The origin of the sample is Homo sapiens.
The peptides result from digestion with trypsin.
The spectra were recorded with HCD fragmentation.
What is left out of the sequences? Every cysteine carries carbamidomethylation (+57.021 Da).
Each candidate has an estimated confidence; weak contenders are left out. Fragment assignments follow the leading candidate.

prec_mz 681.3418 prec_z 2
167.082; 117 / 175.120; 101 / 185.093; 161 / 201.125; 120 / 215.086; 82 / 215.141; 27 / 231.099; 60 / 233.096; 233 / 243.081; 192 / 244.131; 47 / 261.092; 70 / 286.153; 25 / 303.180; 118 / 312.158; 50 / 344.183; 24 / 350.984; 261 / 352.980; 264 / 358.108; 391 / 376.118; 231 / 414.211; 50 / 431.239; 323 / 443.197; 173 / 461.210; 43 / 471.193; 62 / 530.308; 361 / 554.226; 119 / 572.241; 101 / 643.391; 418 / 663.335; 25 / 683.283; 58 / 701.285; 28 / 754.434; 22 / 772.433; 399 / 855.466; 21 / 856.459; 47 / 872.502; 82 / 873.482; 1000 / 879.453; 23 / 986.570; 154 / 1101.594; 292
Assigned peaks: y1 +R 175.120; y2 +Q 303.180; y3 +Q 431.239; y4 +V 530.308; y5 +L 643.391; y6 +Q(+0.98) 772.433; y7 +T 873.482; y8 +I 986.570; y9 +D 1101.594; b2 +EM 261.092; b3 +D 376.118; y2-NH3 286.153; y3-NH3 414.211; y7-H2O 855.466; y7-NH3 856.459; b2-H2O 243.081; b3-H2O 358.108; b4-H2O 471.193; b5-H2O 572.241; b6-H2O 701.285; a2 233.096; int. IT 215.141; int. TQ(+0.98) 231.099; int. ITQ(+0.98) 344.183; int. MDIT 461.210
Proposed sequence: EMDITQ(+0.98)LVQQR, 0.99
Modifications: deamidation on Q6
Molecular formula: C56H96N16O21S
Theoretical neutral mass: 1360.6657 Da
Precursor mass error: +2.5 ppm
Share of listed intensity explained: 75%
Taxon: Homo sapiens